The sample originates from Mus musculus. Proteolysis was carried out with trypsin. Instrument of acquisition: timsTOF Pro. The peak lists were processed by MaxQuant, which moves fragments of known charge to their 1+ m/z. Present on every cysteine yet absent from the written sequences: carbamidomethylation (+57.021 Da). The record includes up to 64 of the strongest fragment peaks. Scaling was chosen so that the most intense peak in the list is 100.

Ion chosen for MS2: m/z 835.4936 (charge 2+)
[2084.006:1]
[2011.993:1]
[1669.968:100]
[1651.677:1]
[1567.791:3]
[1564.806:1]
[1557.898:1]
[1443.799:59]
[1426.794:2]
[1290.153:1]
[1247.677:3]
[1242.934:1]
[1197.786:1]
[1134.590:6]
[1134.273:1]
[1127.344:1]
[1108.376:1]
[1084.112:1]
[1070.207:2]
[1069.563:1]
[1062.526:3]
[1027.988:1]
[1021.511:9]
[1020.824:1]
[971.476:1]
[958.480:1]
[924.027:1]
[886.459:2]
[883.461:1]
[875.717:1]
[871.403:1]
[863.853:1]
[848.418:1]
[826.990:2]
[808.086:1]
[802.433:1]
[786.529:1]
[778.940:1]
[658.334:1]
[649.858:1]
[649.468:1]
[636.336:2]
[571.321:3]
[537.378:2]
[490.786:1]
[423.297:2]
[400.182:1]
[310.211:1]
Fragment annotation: -
Possible peptides: unknown
Measured neutral mass: 1668.973 Da